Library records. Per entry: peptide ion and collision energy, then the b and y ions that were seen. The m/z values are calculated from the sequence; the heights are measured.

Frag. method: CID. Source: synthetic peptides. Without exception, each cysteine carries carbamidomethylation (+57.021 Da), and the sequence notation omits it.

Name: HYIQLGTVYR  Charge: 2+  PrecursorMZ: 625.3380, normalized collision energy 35
* 175.119 -> 1 [y1]
* 301.130 -> 56 [b2]
* 328.182 -> 1 [b5²⁺]
* 338.182 -> 4 [y2]
* 407.216 -> 1 [b7²⁺]
* 414.214 -> 9 [b3]
* 418.735 -> 1 [y7²⁺]
* 437.251 -> 2 [y3]
* 475.277 -> 1 [y8²⁺]
* 538.282 -> 4 [b9²⁺]
* 538.298 -> 4 [y4]
* 542.272 -> 9 [b4]
* 556.809 -> 1 [y9²⁺]
* 595.320 -> 30 [y5]
* 655.356 -> 11 [b5]
* 708.404 -> 18 [y6]
* 712.378 -> 2 [b6]
* 813.425 -> 1 [b7]
* 836.462 -> 39 [y7]
* 912.494 -> 2 [b8]
* 949.547 -> 100 [y8]
* 1075.557 -> 3 [b9]
* 1112.610 -> 27 [y9]

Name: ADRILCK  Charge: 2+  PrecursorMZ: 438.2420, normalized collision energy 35
* 147.113 -> 20 [y1]
* 187.071 -> 2 [b2]
* 267.159 -> 1 [y4²⁺]
* 285.174 -> 4 [b5²⁺]
* 307.143 -> 29 [y2]
* 343.172 -> 12 [b3]
* 345.210 -> 100 [y5²⁺]
* 365.189 -> 4 [b6²⁺]
* 402.723 -> 5 [y6²⁺]
* 420.228 -> 30 [y3]
* 456.257 -> 11 [b4]
* 533.312 -> 7 [y4]
* 569.341 -> 58 [b5]
* 689.413 -> 2 [y5]
* 729.371 -> 69 [b6]
* 804.440 -> 1 [y6]

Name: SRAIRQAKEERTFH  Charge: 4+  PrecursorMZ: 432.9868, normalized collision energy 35
* 152.076 -> 1 [y2²⁺]
* 156.077 -> 14 [y1]
* 158.092 -> 1 [b3²⁺]
* 187.436 -> 1 [y4³⁺]
* 195.459 -> 1 [b5³⁺]
* 202.600 -> 1 [y3²⁺]
* 230.450 -> 1 [y5³⁺]
* 238.145 -> 1 [b6³⁺]
* 244.140 -> 1 [b2]
* 261.824 -> 1 [b7³⁺]
* 273.465 -> 1 [y6³⁺]
* 280.651 -> 10 [y4²⁺]
* 292.685 -> 7 [b5²⁺]
* 303.145 -> 1 [y2]
* 304.523 -> 1 [b8³⁺]
* 315.178 -> 2 [b3]
* 316.163 -> 1 [y7³⁺]
* 345.172 -> 100 [y5²⁺]
* 347.537 -> 1 [b9³⁺]
* 356.714 -> 2 [b6²⁺]
* 390.551 -> 1 [b10³⁺]
* 392.233 -> 4 [b7²⁺]
* 404.193 -> 3 [y3]
* 409.693 -> 2 [y6²⁺]
* 428.262 -> 1 [b4]
* 442.585 -> 4 [b11³⁺]
* 456.280 -> 39 [b8²⁺]
* 472.257 -> 2 [y11³⁺]
* 476.267 -> 5 [b12³⁺]
* 495.936 -> 15 [y12³⁺]
* 509.259 -> 1 [y8²⁺]
* 520.802 -> 57 [b9²⁺]
* 547.969 -> 2 [y13³⁺]
* 560.294 -> 1 [y4]
* 573.289 -> 1 [y9²⁺]
* 584.363 -> 1 [b5]
* 585.323 -> 8 [b10²⁺]
* 663.373 -> 1 [b11²⁺]
* 689.337 -> 1 [y5]
* 707.881 -> 1 [y11²⁺]
* 712.421 -> 1 [b6]
* 713.897 -> 1 [b12²⁺]
* 743.400 -> 1 [y12²⁺]
* 783.458 -> 1 [b7]
* 787.432 -> 1 [b13²⁺]
* 818.379 -> 1 [y6]
* 821.450 -> 1 [y13²⁺]
* 946.474 -> 1 [y7]
* 1017.511 -> 1 [y8]
* 1040.596 -> 1 [b9]
* 1145.570 -> 1 [y9]
* 1169.639 -> 1 [b10]

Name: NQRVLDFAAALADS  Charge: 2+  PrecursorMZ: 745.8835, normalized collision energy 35
* 221.077 -> 1 [y2]
* 243.109 -> 1 [b2]
* 292.114 -> 2 [y3]
* 399.210 -> 3 [b3]
* 405.198 -> 11 [y4]
* 472.751 -> 2 [b8²⁺]
* 476.235 -> 10 [y5]
* 498.278 -> 3 [b4]
* 508.270 -> 13 [b9²⁺]
* 543.788 -> 71 [b10²⁺]
* 547.272 -> 10 [y6]
* 600.330 -> 100 [b11²⁺]
* 611.362 -> 15 [b5]
* 618.309 -> 11 [y7]
* 624.833 -> 1 [y12²⁺]
* 635.849 -> 67 [b12²⁺]
* 688.862 -> 5 [y13²⁺]
* 693.362 -> 66 [b13²⁺]
* 726.389 -> 8 [b6]
* 765.378 -> 4 [y8]
* 873.458 -> 14 [b7]
* 880.405 -> 4 [y9]
* 944.495 -> 25 [b8]
* 993.489 -> 2 [y10]
* 1015.532 -> 28 [b9]
* 1086.569 -> 46 [b10]
* 1092.557 -> 1 [y11]
* 1199.653 -> 22 [b11]
* 1248.658 -> 2 [y12]
* 1270.690 -> 3 [b12]
* 1376.717 -> 1 [y13]

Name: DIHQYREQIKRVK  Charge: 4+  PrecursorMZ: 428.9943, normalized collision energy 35
* 147.113 -> 1 [y1]
* 177.464 -> 1 [y4³⁺]
* 215.159 -> 1 [y5³⁺]
* 229.118 -> 2 [b2]
* 246.181 -> 1 [y2]
* 322.234 -> 1 [y5²⁺]
* 329.153 -> 1 [b5²⁺]
* 352.893 -> 1 [y8³⁺]
* 357.505 -> 1 [b8³⁺]
* 366.177 -> 1 [b3]
* 386.264 -> 1 [y6²⁺]
* 395.200 -> 1 [b9³⁺]
* 402.282 -> 1 [y3]
* 407.247 -> 4 [y9³⁺]
* 471.725 -> 1 [b7²⁺]
* 489.932 -> 25 [b11³⁺]
* 494.236 -> 2 [b4]
* 495.620 -> 100 [y11³⁺]
* 533.314 -> 1 [y12³⁺]
* 535.754 -> 1 [b8²⁺]
* 610.367 -> 3 [y9²⁺]
* 643.461 -> 1 [y5]
* 656.344 -> 1 [b10²⁺]
* 657.299 -> 1 [b5]
* 674.396 -> 4 [y10²⁺]
* 771.520 -> 1 [y6]
* 799.468 -> 1 [y12²⁺]
* 813.400 -> 1 [b6]
* 900.562 -> 1 [y7]
* 942.443 -> 1 [b7]
* 1070.501 -> 1 [b8]

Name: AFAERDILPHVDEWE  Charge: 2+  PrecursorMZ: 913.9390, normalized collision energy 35
* 290.150 -> 1 [b3]
* 334.140 -> 10 [y2]
* 402.206 -> 1 [b7²⁺]
* 419.193 -> 1 [b4]
* 456.198 -> 1 [y7²⁺]
* 458.748 -> 1 [b8²⁺]
* 463.182 -> 2 [y3]
* 507.274 -> 2 [b9²⁺]
* 569.282 -> 2 [y9²⁺]
* 575.804 -> 25 [b10²⁺]
* 578.209 -> 40 [y4]
* 625.338 -> 27 [b11²⁺]
* 626.796 -> 3 [y10²⁺]
* 677.278 -> 9 [y5]
* 682.852 -> 44 [b12²⁺]
* 690.321 -> 41 [b6]
* 704.846 -> 5 [y11²⁺]
* 747.373 -> 100 [b13²⁺]
* 769.368 -> 6 [y12²⁺]
* 803.405 -> 69 [b7]
* 814.337 -> 18 [y6]
* 840.412 -> 71 [b14²⁺]
* 878.420 -> 4 [y14²⁺]
* 916.489 -> 23 [b8]
* 1013.541 -> 10 [b9]
* 1024.473 -> 22 [y8]
* 1137.557 -> 9 [y9]
* 1150.600 -> 25 [b10]
* 1249.669 -> 35 [b11]
* 1252.584 -> 4 [y10]
* 1364.696 -> 8 [b12]
* 1408.686 -> 2 [y11]
* 1493.738 -> 3 [b13]
* 1537.728 -> 1 [y12]
* 1608.765 -> 1 [y13]

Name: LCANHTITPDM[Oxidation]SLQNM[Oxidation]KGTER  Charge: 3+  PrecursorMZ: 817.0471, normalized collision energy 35
* 274.122 -> 15 [b2]
* 304.162 -> 3 [y2]
* 345.159 -> 17 [b3]
* 349.158 -> 3 [b6²⁺]
* 369.184 -> 3 [y6²⁺]
* 405.209 -> 5 [y3]
* 456.224 -> 6 [b8²⁺]
* 459.202 -> 9 [b4]
* 462.231 -> 40 [y4]
* 490.235 -> 9 [y8²⁺]
* 504.750 -> 3 [b9²⁺]
* 546.777 -> 10 [y9²⁺]
* 562.264 -> 3 [b10²⁺]
* 590.293 -> 30 [y10²⁺]
* 590.326 -> 30 [y5]
* 596.261 -> 48 [b5]
* 635.781 -> 8 [b11²⁺]
* 663.811 -> 71 [y11²⁺]
* 679.297 -> 23 [b12²⁺]
* 697.309 -> 56 [b6]
* 721.324 -> 18 [y12²⁺]
* 737.361 -> 46 [y6]
* 769.851 -> 52 [y13²⁺]
* 810.393 -> 21 [b7]
* 820.374 -> 7 [y14²⁺]
* 851.404 -> 25 [y7]
* 856.890 -> 8 [b15²⁺]
* 876.916 -> 88 [y15²⁺]
* 911.440 -> 45 [b8]
* 927.440 -> 100 [y16²⁺]
* 979.463 -> 29 [y8]
* 994.455 -> 11 [b17²⁺]
* 995.970 -> 30 [y17²⁺]
* 1008.493 -> 1 [b9]
* 1052.991 -> 16 [y18²⁺]
* 1073.490 -> 3 [b19²⁺]
* 1088.510 -> 66 [y19²⁺]
* 1092.547 -> 8 [y9]
* 1123.520 -> 57 [b10]
* 1168.525 -> 2 [y20²⁺]
* 1179.579 -> 12 [y10]
* 1270.555 -> 8 [b11]
* 1326.614 -> 4 [y11]
* 1357.588 -> 9 [b12]
* 1441.641 -> 2 [y12]
* 1470.672 -> 2 [b13]
* 1538.694 -> 2 [y13]
* 1598.730 -> 2 [b14]
* 1712.773 -> 1 [b15]
* 1853.873 -> 1 [y16]

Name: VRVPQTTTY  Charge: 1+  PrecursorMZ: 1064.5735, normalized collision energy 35
* 355.245 -> 11 [b3]
* 384.177 -> 1 [y3]
* 452.298 -> 4 [b4]
* 485.224 -> 5 [y4]
* 580.357 -> 5 [b5]
* 613.283 -> 4 [y5]
* 681.404 -> 61 [b6]
* 710.336 -> 32 [y6]
* 782.452 -> 6 [b7]
* 809.404 -> 11 [y7]
* 883.500 -> 100 [b8]
* 965.505 -> 4 [y8]

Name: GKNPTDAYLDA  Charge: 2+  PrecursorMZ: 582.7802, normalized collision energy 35
* 186.124 -> 8 [b2]
* 205.082 -> 19 [y2]
* 300.167 -> 10 [b3]
* 307.151 -> 1 [b6²⁺]
* 318.166 -> 13 [y3]
* 342.669 -> 1 [b7²⁺]
* 397.219 -> 1 [b4]
* 424.201 -> 3 [b8²⁺]
* 480.743 -> 14 [b9²⁺]
* 481.229 -> 29 [y4]
* 498.267 -> 16 [b5]
* 538.256 -> 100 [b10²⁺]
* 552.266 -> 15 [y5]
* 554.269 -> 4 [y10²⁺]
* 613.294 -> 19 [b6]
* 667.293 -> 11 [y6]
* 684.331 -> 25 [b7]
* 768.341 -> 2 [y7]
* 847.394 -> 43 [b8]
* 865.394 -> 21 [y8]
* 960.479 -> 71 [b9]
* 979.437 -> 19 [y9]
* 1075.505 -> 3 [b10]

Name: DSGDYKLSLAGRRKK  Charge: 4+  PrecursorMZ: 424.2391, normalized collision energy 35
* 138.108 -> 1 [y2²⁺]
* 147.113 -> 1 [y1]
* 203.066 -> 6 [b2]
* 216.158 -> 1 [y3²⁺]
* 239.161 -> 1 [y6³⁺]
* 260.088 -> 1 [b3]
* 275.208 -> 1 [y2]
* 276.856 -> 1 [y7³⁺]
* 294.209 -> 1 [y4²⁺]
* 305.866 -> 2 [y8³⁺]
* 322.719 -> 1 [y5²⁺]
* 333.640 -> 1 [b6²⁺]
* 343.561 -> 2 [y9³⁺]
* 358.238 -> 5 [y6²⁺]
* 375.115 -> 6 [b4]
* 386.259 -> 2 [y10³⁺]
* 390.182 -> 1 [b7²⁺]
* 414.780 -> 4 [y7²⁺]
* 431.309 -> 1 [y3]
* 433.698 -> 1 [b8²⁺]
* 440.614 -> 53 [y11³⁺]
* 458.296 -> 9 [y8²⁺]
* 473.916 -> 1 [b13³⁺]
* 478.956 -> 10 [y12³⁺]
* 490.240 -> 1 [b9²⁺]
* 497.963 -> 100 [y13³⁺]
* 514.838 -> 6 [y9²⁺]
* 516.615 -> 4 [b14³⁺]
* 526.974 -> 13 [y14³⁺]
* 538.178 -> 1 [b5]
* 554.269 -> 1 [b11²⁺]
* 578.885 -> 1 [y10²⁺]
* 632.320 -> 1 [b12²⁺]
* 644.431 -> 1 [y5]
* 660.417 -> 1 [y11²⁺]
* 666.273 -> 1 [b6]
* 710.371 -> 1 [b13²⁺]
* 715.469 -> 1 [y6]
* 746.441 -> 1 [y13²⁺]
* 779.357 -> 1 [b7]
* 866.389 -> 1 [b8]

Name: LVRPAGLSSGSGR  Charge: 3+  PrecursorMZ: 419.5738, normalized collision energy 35
* 175.119 -> 11 [y1]
* 185.134 -> 13 [b3²⁺]
* 213.160 -> 10 [b2]
* 232.117 -> 17 [y5²⁺]
* 232.140 -> 17 [y2]
* 269.179 -> 2 [b5²⁺]
* 275.633 -> 54 [y6²⁺]
* 297.690 -> 1 [b6²⁺]
* 319.172 -> 12 [y3]
* 332.175 -> 3 [y7²⁺]
* 354.232 -> 62 [b7²⁺]
* 360.685 -> 2 [y8²⁺]
* 369.261 -> 10 [b3]
* 376.194 -> 71 [y4]
* 396.204 -> 5 [y9²⁺]
* 397.748 -> 100 [b8²⁺]
* 441.264 -> 39 [b9²⁺]
* 444.730 -> 11 [y10²⁺]
* 463.226 -> 46 [y5]
* 466.314 -> 3 [b4]
* 469.775 -> 7 [b10²⁺]
* 513.291 -> 17 [b11²⁺]
* 522.781 -> 19 [y11²⁺]
* 537.351 -> 8 [b5]
* 550.258 -> 34 [y6]
* 572.315 -> 9 [y12²⁺]
* 594.372 -> 11 [b6]
* 663.342 -> 3 [y7]
* 707.456 -> 36 [b7]
* 720.363 -> 1 [y8]
* 794.488 -> 7 [b8]

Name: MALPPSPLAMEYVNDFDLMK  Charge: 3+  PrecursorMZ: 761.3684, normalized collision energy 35
* 278.153 -> 13 [y2]
* 316.169 -> 45 [b3]
* 391.237 -> 16 [y3]
* 491.239 -> 13 [y8²⁺]
* 506.264 -> 30 [y4]
* 510.274 -> 8 [b5]
* 572.771 -> 39 [y9²⁺]
* 597.307 -> 25 [b6]
* 637.292 -> 20 [y10²⁺]
* 653.333 -> 18 [y5]
* 694.359 -> 100 [b7]
* 702.812 -> 21 [y11²⁺]
* 738.331 -> 23 [y12²⁺]
* 768.360 -> 15 [y6]
* 794.873 -> 7 [y13²⁺]
* 807.443 -> 20 [b8]
* 843.399 -> 13 [y14²⁺]
* 878.480 -> 22 [b9]
* 882.403 -> 87 [y7]
* 886.915 -> 9 [y15²⁺]
* 935.442 -> 8 [y16²⁺]
* 981.471 -> 43 [y8]
* 1009.521 -> 18 [b10]
* 1040.510 -> 10 [y18²⁺]
* 1076.029 -> 10 [y19²⁺]
* 1138.563 -> 25 [b11]
* 1144.534 -> 17 [y9]
* 1273.577 -> 9 [y10]
* 1301.627 -> 23 [b12]
* 1404.617 -> 1 [y11]
* 1475.655 -> 1 [y12]
* 1514.738 -> 1 [b14]
* 1685.791 -> 2 [y14]

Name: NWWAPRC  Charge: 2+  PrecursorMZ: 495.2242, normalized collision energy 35
* 179.048 -> 1 [y1]
* 252.123 -> 1 [y4²⁺]
* 301.130 -> 45 [b2]
* 335.150 -> 2 [y2]
* 345.163 -> 1 [y5²⁺]
* 406.204 -> 2 [b6²⁺]
* 432.202 -> 26 [y3]
* 438.203 -> 5 [y6²⁺]
* 487.209 -> 91 [b3]
* 503.239 -> 39 [y4]
* 558.246 -> 17 [b4]
* 655.299 -> 1 [b5]
* 689.319 -> 100 [y5]
* 811.400 -> 2 [b6]
* 875.398 -> 1 [y6]

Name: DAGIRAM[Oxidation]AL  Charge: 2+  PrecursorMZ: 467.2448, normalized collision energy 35
* 132.102 -> 1 [y1]
* 187.071 -> 22 [b2]
* 203.139 -> 28 [y2]
* 244.093 -> 24 [b3]
* 257.143 -> 2 [b5²⁺]
* 289.160 -> 1 [y5²⁺]
* 345.702 -> 4 [y6²⁺]
* 350.174 -> 9 [y3]
* 357.177 -> 40 [b4]
* 366.179 -> 11 [b7²⁺]
* 374.213 -> 54 [y7²⁺]
* 401.697 -> 100 [b8²⁺]
* 409.731 -> 8 [y8²⁺]
* 421.212 -> 22 [y4]
* 513.278 -> 19 [b5]
* 577.313 -> 88 [y5]
* 584.315 -> 7 [b6]
* 690.397 -> 18 [y6]
* 731.350 -> 57 [b7]
* 747.418 -> 65 [y7]
* 802.388 -> 41 [b8]